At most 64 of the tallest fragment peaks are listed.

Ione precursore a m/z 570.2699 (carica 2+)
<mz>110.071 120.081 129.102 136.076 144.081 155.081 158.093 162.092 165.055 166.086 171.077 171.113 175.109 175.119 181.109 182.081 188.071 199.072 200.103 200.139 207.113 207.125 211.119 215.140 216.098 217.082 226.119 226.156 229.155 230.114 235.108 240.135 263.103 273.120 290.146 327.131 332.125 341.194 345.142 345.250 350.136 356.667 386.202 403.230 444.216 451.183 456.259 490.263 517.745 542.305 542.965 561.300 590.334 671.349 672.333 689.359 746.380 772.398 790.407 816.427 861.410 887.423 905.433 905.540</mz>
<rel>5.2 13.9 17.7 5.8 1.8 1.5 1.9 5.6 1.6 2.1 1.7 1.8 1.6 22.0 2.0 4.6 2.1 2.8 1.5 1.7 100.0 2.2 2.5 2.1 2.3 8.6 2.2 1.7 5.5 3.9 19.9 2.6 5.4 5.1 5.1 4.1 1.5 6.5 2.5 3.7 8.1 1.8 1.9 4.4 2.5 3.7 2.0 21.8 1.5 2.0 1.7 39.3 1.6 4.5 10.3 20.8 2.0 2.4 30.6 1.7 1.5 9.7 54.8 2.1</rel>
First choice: SFDTQASIDR
Confidence in the match: confident
Modifications: none; Monoisotopic mass: 1138.5255 Da; Intensity explained: 80%; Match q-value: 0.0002; Source protein: Transaldolase (tald-1, Q966C7); Measured neutral mass: 1138.525 Da
Assigned peaks: F immonium (120.08), y1-NH3 (158.09), y1 (175.12), int DT-H2O (199.07), int QA (200.10), a2 (207.11), int DT (217.08), int TQ (230.11), b2 (235.11), int FD (263.10), y2-NH3 (273.12), y2 (290.15), int DTQ-H2O (327.13), b3-H2O (332.13), int DTQ (345.14), b3 (350.14), y3-NH3 (386.20), y3 (403.23), y8-H2O++ (444.22), b4 (451.18), y4 (490.26), y9-H2O++ (517.75), y5 (561.30), y6-H2O (671.35), y6-NH3 (672.33), y6 (689.36), y7-H2O (772.40), y7 (790.41), y8-H2O (887.42), y8 (905.43)

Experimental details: This sample is of Caenorhabditis elegans origin. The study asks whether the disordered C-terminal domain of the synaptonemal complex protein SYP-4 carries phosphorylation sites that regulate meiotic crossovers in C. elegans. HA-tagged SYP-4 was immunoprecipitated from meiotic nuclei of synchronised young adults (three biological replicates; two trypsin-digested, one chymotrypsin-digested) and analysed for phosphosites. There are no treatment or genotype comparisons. Peptides were produced with chymotrypsin as the protease.